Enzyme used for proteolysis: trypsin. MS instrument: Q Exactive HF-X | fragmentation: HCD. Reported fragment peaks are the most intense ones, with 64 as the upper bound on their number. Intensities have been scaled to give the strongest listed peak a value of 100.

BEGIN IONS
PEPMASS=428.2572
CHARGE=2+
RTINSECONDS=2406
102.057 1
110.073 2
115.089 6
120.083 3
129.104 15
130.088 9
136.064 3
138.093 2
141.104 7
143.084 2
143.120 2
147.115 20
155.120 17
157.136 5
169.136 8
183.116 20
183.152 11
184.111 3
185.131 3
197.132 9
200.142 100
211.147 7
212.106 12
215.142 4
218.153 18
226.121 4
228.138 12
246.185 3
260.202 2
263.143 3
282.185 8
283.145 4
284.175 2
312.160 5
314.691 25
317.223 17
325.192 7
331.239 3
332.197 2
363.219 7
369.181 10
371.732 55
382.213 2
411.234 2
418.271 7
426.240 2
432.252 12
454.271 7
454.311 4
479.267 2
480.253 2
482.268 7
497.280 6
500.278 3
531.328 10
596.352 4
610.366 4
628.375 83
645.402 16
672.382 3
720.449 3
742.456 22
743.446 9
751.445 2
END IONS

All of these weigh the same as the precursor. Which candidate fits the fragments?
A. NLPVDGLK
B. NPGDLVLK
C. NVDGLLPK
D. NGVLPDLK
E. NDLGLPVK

Answer: A, NLPVDGLK.

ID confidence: secure, 99%
Annotated peaks:
- 200.142: a2
- 628.375: y6
- 314.691: y6++
- 147.115: y1
- 317.223: y3
- 129.104: y1-H2O
- 228.138: b2
- 432.252: y4
- 183.152: int. LP-CO
- 369.181: int. PVDG
- 130.088: y1-NH3
- 197.132: int. PV
- 169.136: int. PV-CO
- 211.147: int. LP
- 482.268: int. PVDGL
- 325.192: b3
- 312.160: int. PVD
- 610.366: y6-H2O
- 260.202: y2